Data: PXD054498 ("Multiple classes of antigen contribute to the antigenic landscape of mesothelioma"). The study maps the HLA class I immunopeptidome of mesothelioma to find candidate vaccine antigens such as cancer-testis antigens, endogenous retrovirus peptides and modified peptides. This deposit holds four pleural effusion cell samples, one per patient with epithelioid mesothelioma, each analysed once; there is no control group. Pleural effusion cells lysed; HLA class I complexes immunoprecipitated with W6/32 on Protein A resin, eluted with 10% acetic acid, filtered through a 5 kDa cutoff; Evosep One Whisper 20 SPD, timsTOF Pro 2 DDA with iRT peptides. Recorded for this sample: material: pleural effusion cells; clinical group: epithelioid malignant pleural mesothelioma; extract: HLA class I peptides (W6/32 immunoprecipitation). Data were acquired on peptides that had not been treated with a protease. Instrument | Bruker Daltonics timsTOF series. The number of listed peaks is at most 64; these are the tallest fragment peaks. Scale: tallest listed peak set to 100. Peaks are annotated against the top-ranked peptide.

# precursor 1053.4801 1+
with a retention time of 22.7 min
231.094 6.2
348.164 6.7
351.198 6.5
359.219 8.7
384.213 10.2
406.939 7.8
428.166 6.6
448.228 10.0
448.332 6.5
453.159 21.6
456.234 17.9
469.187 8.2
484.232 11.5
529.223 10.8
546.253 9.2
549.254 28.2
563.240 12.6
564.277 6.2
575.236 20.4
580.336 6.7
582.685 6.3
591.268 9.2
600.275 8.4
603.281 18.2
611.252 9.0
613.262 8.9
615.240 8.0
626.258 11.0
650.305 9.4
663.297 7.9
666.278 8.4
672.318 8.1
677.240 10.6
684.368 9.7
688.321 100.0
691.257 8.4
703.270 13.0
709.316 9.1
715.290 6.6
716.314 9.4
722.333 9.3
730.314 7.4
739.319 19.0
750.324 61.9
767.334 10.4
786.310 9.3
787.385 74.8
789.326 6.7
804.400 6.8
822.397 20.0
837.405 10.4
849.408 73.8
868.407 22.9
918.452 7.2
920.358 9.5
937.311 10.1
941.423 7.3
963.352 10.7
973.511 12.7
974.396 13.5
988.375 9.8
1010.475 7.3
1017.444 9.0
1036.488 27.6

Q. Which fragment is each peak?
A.
m/z 484.232: internal-PTGEV
m/z 546.253: b5-H2O
m/z 564.277: b5
m/z 591.268: y5
m/z 603.281: b6-H2O
m/z 688.321: y6
m/z 722.333: a7
m/z 750.324: b7
m/z 787.385: y7
m/z 849.408: b8
m/z 1036.488: precursor-NH3

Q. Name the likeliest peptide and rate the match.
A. HEVPTGEVW
Match confidence: 0.90
Other possibilities: none